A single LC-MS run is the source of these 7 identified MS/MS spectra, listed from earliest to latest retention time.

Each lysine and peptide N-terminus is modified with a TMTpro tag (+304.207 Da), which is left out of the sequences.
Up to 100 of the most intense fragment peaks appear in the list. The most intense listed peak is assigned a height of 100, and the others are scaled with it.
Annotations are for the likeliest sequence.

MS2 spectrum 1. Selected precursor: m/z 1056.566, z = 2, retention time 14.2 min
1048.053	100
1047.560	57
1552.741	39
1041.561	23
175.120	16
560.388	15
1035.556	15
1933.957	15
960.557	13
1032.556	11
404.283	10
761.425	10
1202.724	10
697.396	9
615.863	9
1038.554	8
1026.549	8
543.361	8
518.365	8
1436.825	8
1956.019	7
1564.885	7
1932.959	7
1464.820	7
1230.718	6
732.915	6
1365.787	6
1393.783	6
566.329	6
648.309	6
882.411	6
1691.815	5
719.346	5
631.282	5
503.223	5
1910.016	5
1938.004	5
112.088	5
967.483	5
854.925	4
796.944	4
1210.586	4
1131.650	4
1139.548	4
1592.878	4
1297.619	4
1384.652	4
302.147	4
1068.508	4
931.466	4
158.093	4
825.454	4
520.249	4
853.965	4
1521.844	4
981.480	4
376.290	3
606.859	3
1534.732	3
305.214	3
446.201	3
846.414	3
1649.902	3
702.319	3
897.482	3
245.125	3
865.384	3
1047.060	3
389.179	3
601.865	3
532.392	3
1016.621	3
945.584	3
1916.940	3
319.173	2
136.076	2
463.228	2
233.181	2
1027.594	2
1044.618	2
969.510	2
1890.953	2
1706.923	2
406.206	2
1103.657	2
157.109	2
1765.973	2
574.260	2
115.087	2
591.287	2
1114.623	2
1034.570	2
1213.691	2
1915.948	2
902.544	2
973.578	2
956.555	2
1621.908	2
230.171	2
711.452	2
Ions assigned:
m/z 175.120: y1 +R
m/z 319.173: y3 +GS
m/z 406.206: y4 +S
m/z 463.228: y5 +G
m/z 520.249: y6 +G
m/z 591.287: y7 +A
m/z 648.309: y8 +G
m/z 719.346: y9 +A
m/z 882.411: y10 +Y
m/z 981.480: y11 +V
m/z 1068.508: y12 +S
m/z 1139.548: y13 +A
m/z 1210.586: y14 +A
m/z 1297.619: y15 +S
m/z 1384.652: y16 +S
m/z 1552.741: y18 +PA
m/z 854.925: y19^2+ +R
m/z 404.283: b1 +V
m/z 560.388: b2 +R
m/z 902.544: b6
m/z 973.578: b7 +A
m/z 1044.618: b8 +A
m/z 1131.650: b9 +S
m/z 1230.718: b10 +V
m/z 615.863: b10^2+
m/z 1393.783: b11 +Y
m/z 697.396: b11^2+
m/z 1464.820: b12 +A
m/z 732.915: b12^2+
m/z 1521.844: b13 +G
m/z 761.425: b13^2+
m/z 1592.878: b14 +A
m/z 796.944: b14^2+
m/z 1649.902: b15 +G
m/z 825.454: b15^2+
m/z 1706.923: b16 +G
m/z 853.965: b16^2+
m/z 897.482: b17^2+ +S
m/z 1938.004: b19 +GS
m/z 969.510: b19^2+
m/z 157.109: y1-H2O
m/z 158.093: y1-NH3
m/z 245.125: y2-NH3
m/z 302.147: y3-NH3
m/z 389.179: y4-NH3
m/z 446.201: y5-NH3
m/z 503.223: y6-NH3
m/z 574.260: y7-NH3
m/z 631.282: y8-NH3
m/z 702.319: y9-NH3
m/z 865.384: y10-NH3
m/z 1534.732: y18-H2O
m/z 1691.815: y19-NH3
m/z 846.414: y19-NH3^2+
m/z 543.361: b2-NH3
m/z 711.452: b4-NH3
m/z 956.555: b7-NH3
m/z 1027.594: b8-NH3
m/z 1114.623: b9-NH3
m/z 1213.691: b10-NH3
m/z 606.859: b10-H2O^2+
m/z 376.290: a1
m/z 532.392: a2
m/z 945.584: a7
m/z 1016.621: a8
m/z 1103.657: a9
m/z 1202.724: a10
m/z 1365.787: a11
m/z 1436.825: a12
m/z 1564.885: a14
m/z 1621.908: a15
m/z 1910.016: a19
m/z 1047.560: p-H2O^2+
m/z 1048.053: p-NH3^2+
m/z 112.088: R-NH3 immonium
m/z 136.076: Y immonium
m/z 305.214: intact tag
Peptide candidates:
* VRPASSAASVYAGAGGSGSR (confidence 0.99)
Theoretical neutral mass: 2111.1044 Da | Share of listed intensity explained: 78% | Bonds covered: 17 of 19

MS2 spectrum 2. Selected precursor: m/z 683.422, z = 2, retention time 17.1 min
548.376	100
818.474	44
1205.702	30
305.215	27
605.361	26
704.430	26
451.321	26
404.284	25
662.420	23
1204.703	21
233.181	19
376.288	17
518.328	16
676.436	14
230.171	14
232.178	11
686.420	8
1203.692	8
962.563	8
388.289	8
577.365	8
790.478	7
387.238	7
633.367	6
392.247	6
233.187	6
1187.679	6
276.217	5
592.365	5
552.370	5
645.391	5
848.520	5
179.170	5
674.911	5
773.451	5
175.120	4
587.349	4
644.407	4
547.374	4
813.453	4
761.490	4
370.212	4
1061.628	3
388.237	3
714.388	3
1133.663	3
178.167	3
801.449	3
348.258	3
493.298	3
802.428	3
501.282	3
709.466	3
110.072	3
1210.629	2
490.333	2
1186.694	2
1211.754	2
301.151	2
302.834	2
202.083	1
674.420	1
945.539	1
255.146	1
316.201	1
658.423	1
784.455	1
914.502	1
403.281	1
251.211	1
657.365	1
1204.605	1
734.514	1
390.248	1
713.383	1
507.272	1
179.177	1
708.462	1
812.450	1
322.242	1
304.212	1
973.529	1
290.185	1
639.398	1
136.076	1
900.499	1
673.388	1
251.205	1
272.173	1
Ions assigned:
m/z 451.321: y1 +K
m/z 548.376: y2 +P
m/z 662.420: y3 +N
m/z 761.490: y4 +V
m/z 848.520: y5 +S
m/z 962.563: y6 +N
m/z 404.284: b1 +V
m/z 518.328: b2 +N
m/z 605.361: b3 +S
m/z 704.430: b4 +V
m/z 818.474: b5 +N
m/z 644.407: y3-H2O
m/z 645.391: y3-NH3
m/z 945.539: y6-NH3
m/z 587.349: b3-H2O
m/z 686.420: b4-H2O
m/z 801.449: b5-NH3
m/z 376.288: a1
m/z 490.333: a2
m/z 577.365: a3
m/z 676.436: a4
m/z 790.478: a5
m/z 674.420: p-H2O^2+
m/z 674.911: p-NH3^2+
m/z 202.083: int NS
m/z 301.151: int NSV
m/z 305.215: intact tag
Peptide candidates:
* VNSVNPK (confidence 0.99)
Theoretical neutral mass: 1364.8273 Da | Share of listed intensity explained: 62% | Bonds covered: 6 of 6

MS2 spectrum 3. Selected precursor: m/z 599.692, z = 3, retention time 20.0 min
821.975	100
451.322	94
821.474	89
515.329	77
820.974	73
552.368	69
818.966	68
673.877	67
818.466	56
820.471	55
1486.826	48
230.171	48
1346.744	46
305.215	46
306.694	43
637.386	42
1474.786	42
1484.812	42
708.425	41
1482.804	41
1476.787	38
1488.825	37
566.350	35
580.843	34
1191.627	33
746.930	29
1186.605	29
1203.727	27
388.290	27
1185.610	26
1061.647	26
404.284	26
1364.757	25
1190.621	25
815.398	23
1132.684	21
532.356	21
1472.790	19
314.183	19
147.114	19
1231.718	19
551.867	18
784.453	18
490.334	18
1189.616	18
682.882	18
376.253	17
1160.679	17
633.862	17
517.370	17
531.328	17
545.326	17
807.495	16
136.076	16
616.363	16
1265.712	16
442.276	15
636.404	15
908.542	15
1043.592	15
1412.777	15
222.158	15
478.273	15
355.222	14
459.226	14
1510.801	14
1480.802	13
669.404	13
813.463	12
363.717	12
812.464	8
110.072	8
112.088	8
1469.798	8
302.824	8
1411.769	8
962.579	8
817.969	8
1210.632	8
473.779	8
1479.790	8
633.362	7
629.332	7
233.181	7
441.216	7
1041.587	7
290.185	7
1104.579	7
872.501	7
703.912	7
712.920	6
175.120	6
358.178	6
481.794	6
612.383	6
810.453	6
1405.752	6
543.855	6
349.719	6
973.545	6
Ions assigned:
m/z 451.322: y1 +K
m/z 566.350: y2 +D
m/z 637.386: y3 +A
m/z 708.425: y4 +A
m/z 807.495: y5 +V
m/z 908.542: y6 +T
m/z 1265.712: y9 +PPY
m/z 633.362: y9^2+
m/z 376.253: b1 +A
m/z 532.356: b2 +R
m/z 545.326: b7^2+
m/z 1160.679: b8 +A
m/z 580.843: b8^2+
m/z 1231.718: b9 +A
m/z 616.363: b9^2+
m/z 1346.744: b10 +D
m/z 673.877: b10^2+
m/z 515.329: b2-NH3
m/z 612.383: b3-NH3
m/z 306.694: b3-NH3^2+
m/z 355.222: b4-NH3^2+
m/z 872.501: b5-NH3
m/z 973.545: b6-NH3
m/z 1132.684: a8
m/z 1203.727: a9
m/z 358.178: int PPY
m/z 459.226: int PPYT
m/z 629.332: int PPYTVA
m/z 112.088: R-NH3 immonium
m/z 136.076: Y immonium
m/z 305.215: intact tag
Peptide candidates:
* ARPPYTVAADK (confidence 0.99)
Theoretical neutral mass: 1796.0442 Da | Share of listed intensity explained: 34% | Bonds covered: 8 of 10

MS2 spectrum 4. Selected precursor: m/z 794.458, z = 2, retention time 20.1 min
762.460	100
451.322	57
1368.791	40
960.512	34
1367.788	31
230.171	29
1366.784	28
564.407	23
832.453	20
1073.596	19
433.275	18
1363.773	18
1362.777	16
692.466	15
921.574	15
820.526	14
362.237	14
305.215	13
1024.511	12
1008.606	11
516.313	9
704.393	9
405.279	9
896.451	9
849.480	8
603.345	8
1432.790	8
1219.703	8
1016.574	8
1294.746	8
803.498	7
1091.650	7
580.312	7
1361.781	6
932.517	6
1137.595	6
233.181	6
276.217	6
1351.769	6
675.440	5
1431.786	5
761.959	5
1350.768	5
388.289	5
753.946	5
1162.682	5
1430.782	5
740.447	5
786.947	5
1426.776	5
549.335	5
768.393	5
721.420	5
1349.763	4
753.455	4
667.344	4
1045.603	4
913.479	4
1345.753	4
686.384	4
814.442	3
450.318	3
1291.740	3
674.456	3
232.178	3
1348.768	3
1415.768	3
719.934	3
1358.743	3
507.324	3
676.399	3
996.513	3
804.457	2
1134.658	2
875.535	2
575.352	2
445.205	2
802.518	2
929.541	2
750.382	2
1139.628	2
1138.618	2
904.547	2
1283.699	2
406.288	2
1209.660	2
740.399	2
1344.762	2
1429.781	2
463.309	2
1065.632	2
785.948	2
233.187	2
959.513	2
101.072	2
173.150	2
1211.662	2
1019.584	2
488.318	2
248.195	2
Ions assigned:
m/z 451.322: y1 +K
m/z 564.407: y2 +I
m/z 692.466: y3 +Q
m/z 820.526: y4 +Q
m/z 921.574: y5 +T
m/z 1008.606: y6 +S
m/z 362.237: b1 +G
m/z 433.275: b2 +A
m/z 580.312: b3 +M(ox)
m/z 667.344: b4 +S
m/z 768.393: b5 +T
m/z 896.451: b6 +Q
m/z 1024.511: b7 +Q
m/z 1137.595: b8 +I
m/z 674.456: y3-H2O
m/z 675.440: y3-NH3
m/z 802.518: y4-H2O
m/z 803.498: y4-NH3
m/z 904.547: y5-NH3
m/z 1091.650: y7-CH4SO
m/z 1138.618: y7-NH3
m/z 1162.682: y8-CH4SO
m/z 1209.660: y8-NH3
m/z 516.313: b3-CH4SO
m/z 603.345: b4-CH4SO
m/z 704.393: b5-CH4SO
m/z 750.382: b5-H2O
m/z 832.453: b6-CH4SO
m/z 960.512: b7-CH4SO
m/z 1073.596: b8-CH4SO
m/z 405.279: a2
m/z 740.399: a5
m/z 996.513: a7
m/z 762.460: p-CH4SO^2+
m/z 785.948: p-NH3^2+
m/z 445.205: int STQQ
m/z 101.072: Q immonium
m/z 305.215: intact tag
m/z 1139.628: y7-NH3 isotope
Peptide candidates:
* GAM(ox)STQQIK (confidence 0.99)
Theoretical neutral mass: 1586.8947 Da | Share of listed intensity explained: 56% | Bonds covered: 8 of 8

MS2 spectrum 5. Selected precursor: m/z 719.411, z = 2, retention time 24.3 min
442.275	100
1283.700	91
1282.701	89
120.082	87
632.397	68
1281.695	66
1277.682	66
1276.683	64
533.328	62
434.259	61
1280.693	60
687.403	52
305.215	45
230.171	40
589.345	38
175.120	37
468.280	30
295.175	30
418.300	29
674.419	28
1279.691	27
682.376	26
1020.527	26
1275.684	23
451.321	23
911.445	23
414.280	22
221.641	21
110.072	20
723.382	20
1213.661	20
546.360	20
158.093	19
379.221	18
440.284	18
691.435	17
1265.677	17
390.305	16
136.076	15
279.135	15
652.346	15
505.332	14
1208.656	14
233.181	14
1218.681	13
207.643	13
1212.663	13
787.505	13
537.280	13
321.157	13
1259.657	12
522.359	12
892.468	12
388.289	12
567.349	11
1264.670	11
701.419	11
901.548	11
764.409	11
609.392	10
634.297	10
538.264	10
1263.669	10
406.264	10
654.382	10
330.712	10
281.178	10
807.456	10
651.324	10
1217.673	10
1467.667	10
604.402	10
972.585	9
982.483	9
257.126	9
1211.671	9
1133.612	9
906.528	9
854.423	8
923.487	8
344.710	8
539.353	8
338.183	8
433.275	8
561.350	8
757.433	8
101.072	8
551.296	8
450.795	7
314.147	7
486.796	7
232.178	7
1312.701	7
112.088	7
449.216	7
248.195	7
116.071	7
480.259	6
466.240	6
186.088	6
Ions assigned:
m/z 175.120: y1 +R
m/z 338.183: y2 +Y
m/z 466.240: y3 +Q
m/z 537.280: y4 +A
m/z 651.324: y5 +N
m/z 764.409: y6 +L
m/z 892.468: y7 +Q
m/z 1020.527: y8 +Q
m/z 418.300: b1 +L
m/z 546.360: b2 +Q
m/z 674.419: b3 +Q
m/z 787.505: b4 +L
m/z 901.548: b5 +N
m/z 972.585: b6 +A
m/z 158.093: y1-NH3
m/z 321.157: y2-NH3
m/z 449.216: y3-NH3
m/z 634.297: y5-NH3
m/z 390.305: a1
m/z 101.072: Q immonium
m/z 112.088: R-NH3 immonium
m/z 136.076: Y immonium
m/z 305.215: intact tag
Peptide candidates:
* LQQLNAQYR (confidence 0.90)
Theoretical neutral mass: 1436.8061 Da | Share of listed intensity explained: 17% | Bonds covered: 8 of 8

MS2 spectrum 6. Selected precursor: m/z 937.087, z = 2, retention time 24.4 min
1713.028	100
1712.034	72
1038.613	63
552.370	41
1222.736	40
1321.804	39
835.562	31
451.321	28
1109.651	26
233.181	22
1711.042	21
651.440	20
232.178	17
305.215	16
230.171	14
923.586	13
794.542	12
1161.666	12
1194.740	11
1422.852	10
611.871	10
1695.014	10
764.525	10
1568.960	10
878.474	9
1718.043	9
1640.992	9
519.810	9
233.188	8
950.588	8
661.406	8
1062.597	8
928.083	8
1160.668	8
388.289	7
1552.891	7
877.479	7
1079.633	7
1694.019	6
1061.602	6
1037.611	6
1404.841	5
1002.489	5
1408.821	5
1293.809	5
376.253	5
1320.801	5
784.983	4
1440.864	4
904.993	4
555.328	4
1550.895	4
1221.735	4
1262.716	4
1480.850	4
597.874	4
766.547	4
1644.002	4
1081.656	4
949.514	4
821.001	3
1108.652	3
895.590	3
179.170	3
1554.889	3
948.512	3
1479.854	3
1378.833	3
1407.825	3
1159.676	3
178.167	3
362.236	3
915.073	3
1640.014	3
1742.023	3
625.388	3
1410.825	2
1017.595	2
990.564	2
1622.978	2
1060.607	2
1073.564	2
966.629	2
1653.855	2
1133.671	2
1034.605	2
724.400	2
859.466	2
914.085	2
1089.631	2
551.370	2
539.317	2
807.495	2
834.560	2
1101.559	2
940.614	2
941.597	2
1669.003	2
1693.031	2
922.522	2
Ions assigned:
m/z 451.321: y1 +K
m/z 552.370: y2 +T
m/z 651.440: y3 +V
m/z 764.525: y4 +L
m/z 835.562: y5 +A
m/z 950.588: y6 +D
m/z 1079.633: y7 +E
m/z 362.236: b1 +G
m/z 794.542: b2 +K
m/z 923.586: b3 +E
m/z 1038.613: b4 +D
m/z 519.810: b4^2+
m/z 1109.651: b5 +A
m/z 555.328: b5^2+
m/z 1222.736: b6 +L
m/z 611.871: b6^2+
m/z 1321.804: b7 +V
m/z 661.406: b7^2+
m/z 1422.852: b8 +T
m/z 1062.597: y7-NH3
m/z 1404.841: b8-H2O
m/z 766.547: a2
m/z 895.590: a3
m/z 1081.656: a5
m/z 1194.740: a6
m/z 1293.809: a7
m/z 928.083: p-H2O^2+
m/z 305.215: intact tag
Peptide candidates:
* GKEDALVTK (confidence 0.99)
Theoretical neutral mass: 1872.1502 Da | Share of listed intensity explained: 47% | Bonds covered: 8 of 8

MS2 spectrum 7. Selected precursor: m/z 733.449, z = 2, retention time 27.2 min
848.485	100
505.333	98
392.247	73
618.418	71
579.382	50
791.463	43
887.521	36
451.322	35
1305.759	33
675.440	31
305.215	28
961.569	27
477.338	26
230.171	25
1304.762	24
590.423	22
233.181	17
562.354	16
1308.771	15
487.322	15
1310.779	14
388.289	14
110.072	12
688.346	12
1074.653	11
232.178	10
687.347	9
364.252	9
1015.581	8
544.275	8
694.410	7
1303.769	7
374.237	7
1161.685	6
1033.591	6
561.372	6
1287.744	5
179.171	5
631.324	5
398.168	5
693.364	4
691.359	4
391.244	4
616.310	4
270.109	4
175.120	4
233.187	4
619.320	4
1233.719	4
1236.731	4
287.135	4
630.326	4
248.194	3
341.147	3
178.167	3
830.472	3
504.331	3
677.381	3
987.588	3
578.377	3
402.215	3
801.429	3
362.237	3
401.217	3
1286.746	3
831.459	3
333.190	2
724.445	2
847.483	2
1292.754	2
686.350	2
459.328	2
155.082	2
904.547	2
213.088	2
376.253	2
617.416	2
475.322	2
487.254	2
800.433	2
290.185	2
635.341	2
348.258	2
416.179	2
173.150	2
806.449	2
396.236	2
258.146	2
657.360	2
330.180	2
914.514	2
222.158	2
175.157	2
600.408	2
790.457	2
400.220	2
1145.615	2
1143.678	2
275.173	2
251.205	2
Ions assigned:
m/z 451.322: y1 +K
m/z 579.382: y2 +Q
m/z 694.410: y3 +D
m/z 791.463: y4 +P
m/z 396.236: y4^2+
m/z 848.485: y5 +G
m/z 961.569: y6 +I
m/z 1074.653: y7 +L
m/z 392.247: b1 +S
m/z 505.333: b2 +L
m/z 618.418: b3 +I
m/z 675.440: b4 +G
m/z 887.521: b6 +PD
m/z 1015.581: b7 +Q
m/z 561.372: y2-H2O
m/z 562.354: y2-NH3
m/z 677.381: y3-NH3
m/z 830.472: y5-H2O
m/z 831.459: y5-NH3
m/z 487.322: b2-H2O
m/z 600.408: b3-H2O
m/z 364.252: a1
m/z 477.338: a2
m/z 590.423: a3
m/z 987.588: a7
m/z 724.445: p-H2O^2+
m/z 155.082: int GP
m/z 213.088: int PD
m/z 270.109: int GPD
m/z 341.147: int PDQ
m/z 398.168: int GPDQ
m/z 305.215: intact tag
Peptide candidates:
* SLIGPDQK (confidence 0.99)
Theoretical neutral mass: 1464.8797 Da | Share of listed intensity explained: 67% | Bonds covered: 7 of 7

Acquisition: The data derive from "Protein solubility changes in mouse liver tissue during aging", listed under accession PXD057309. Sample organism: Mus musculus. Liver fractions run on short gels, in-gel trypsin digestion, TMT 18-plex labelling, pooled, basic pH reverse-phase offline fractionation, nano C18 acidic LC-MS/MS (90 min) in data-dependent HCD mode. Experimental condition: run type: fraction series; material: liver; fraction: 48. Protease used: trypsin. The mass spectrometer used was Orbitrap Exploris 480, with HCD as the fragmentation method.